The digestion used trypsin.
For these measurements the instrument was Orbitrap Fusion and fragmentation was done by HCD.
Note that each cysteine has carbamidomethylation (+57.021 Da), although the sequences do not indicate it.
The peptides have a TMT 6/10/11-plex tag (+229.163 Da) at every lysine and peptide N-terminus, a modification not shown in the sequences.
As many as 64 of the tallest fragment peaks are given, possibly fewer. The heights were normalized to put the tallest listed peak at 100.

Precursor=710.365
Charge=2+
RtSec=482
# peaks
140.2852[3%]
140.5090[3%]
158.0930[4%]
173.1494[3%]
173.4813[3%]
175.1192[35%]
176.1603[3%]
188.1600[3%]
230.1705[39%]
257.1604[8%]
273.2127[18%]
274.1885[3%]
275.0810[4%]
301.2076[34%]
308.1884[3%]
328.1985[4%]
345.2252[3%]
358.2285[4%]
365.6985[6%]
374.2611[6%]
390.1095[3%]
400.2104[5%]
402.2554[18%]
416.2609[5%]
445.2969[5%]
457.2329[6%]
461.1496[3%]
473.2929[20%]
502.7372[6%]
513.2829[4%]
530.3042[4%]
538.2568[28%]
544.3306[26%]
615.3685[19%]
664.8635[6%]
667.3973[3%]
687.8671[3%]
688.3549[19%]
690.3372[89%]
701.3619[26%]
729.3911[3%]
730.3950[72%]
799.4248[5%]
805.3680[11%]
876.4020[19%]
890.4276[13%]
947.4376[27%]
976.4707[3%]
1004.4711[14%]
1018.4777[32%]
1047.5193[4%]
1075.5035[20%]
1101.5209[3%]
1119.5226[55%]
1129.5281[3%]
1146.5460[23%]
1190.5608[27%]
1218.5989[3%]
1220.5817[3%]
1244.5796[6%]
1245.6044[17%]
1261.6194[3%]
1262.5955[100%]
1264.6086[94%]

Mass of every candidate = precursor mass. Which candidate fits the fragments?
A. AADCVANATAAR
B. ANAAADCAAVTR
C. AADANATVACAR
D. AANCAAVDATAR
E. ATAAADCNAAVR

(E)

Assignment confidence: very strong
Identified fragments: [(175.1192, "y1"), (274.1885, "y2"), (345.2252, "y3"), (416.2609, "y4"), (530.3042, "y5"), (690.3372, "y6"), (805.3680, "y7"), (876.4020, "y8"), (947.4376, "y9"), (1018.4777, "y10"), (1119.5226, "y11"), (301.2076, "b1"), (402.2554, "b2"), (473.2929, "b3"), (544.3306, "b4"), (615.3685, "b5"), (730.3950, "b6"), (890.4276, "b7"), (1004.4711, "b8"), (1075.5035, "b9"), (1146.5460, "b10"), (1245.6044, "b11"), (158.0930, "y1-NH3"), (257.1604, "y2-NH3"), (328.1985, "y3-NH3"), (513.2829, "y5-NH3"), (1101.5209, "y11-H2O"), (273.2127, "a1"), (374.2611, "a2"), (445.2969, "a3"), (976.4707, "a8"), (701.3619, "precursor-H2O²⁺"), (275.0810, "CN internal"), (390.1095, "DCN internal"), (461.1496, "ADCN internal"), (230.1705, "intact tag")]